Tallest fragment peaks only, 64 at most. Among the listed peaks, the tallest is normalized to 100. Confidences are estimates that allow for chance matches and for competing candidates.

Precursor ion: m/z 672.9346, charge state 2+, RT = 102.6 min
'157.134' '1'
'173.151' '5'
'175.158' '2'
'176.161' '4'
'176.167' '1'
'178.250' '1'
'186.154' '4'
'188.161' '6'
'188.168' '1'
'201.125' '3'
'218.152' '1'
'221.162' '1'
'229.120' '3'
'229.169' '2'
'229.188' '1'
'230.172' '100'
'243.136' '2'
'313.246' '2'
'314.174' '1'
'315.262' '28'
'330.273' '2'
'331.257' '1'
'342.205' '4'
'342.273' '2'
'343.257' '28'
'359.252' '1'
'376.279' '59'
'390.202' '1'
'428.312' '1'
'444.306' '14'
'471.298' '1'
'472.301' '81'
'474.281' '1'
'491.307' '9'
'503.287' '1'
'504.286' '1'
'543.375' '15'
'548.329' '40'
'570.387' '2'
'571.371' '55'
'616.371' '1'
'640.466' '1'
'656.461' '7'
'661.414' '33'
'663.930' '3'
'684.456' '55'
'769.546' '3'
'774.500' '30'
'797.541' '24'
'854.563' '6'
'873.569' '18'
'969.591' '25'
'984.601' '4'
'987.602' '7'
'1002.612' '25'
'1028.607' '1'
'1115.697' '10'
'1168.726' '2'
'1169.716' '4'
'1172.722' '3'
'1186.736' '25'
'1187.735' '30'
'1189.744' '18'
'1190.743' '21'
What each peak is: 376.279 = y1 +K(tmt), 491.307 = y2 +D, 548.329 = y3 +G, 661.414 = y4 +L, 774.500 = y5 +L, 873.569 = y6 +V, 1002.612 = y7 +E, 343.257 = b1 +(tmt)-I, 472.301 = b2 +E, 571.371 = b3 +V, 684.456 = b4 +L, 797.541 = b5 +L, 854.563 = b6 +G, 969.591 = b7 +D, 359.252 = y1-NH3, 474.281 = y2-NH3, 984.601 = y7-H2O, 315.262 = a1, 444.306 = a2, 543.375 = a3, 656.461 = a4, 769.546 = a5, 663.930 = precursor-H2O++, 201.125 = internal EV-CO, 229.120 = internal EV, 342.205 = internal EVL, 230.172 = whole tag
Candidate: (tmt)-IEVLLGDK(tmt) (secure)
Mods: a TMT 6/10/11-plex tag on the N-terminus and a TMT 6/10/11-plex tag on K8
Chemical formula: C56[13C]8H111N11[15N]2O17
Precursor mass error: +8.7 ppm
Neutral mass: 1343.855 Da

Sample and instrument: The sample originates from Desulfitobacterium hafniense DCB-2. Conditions of this sample: strain: DCB-2; material: cells; extract: OFF-Gel peptide fraction; fraction: 01. The protease used was trypsin. Note that the data were acquired on Orbitrap Fusion Lumos with HCD fragmentation.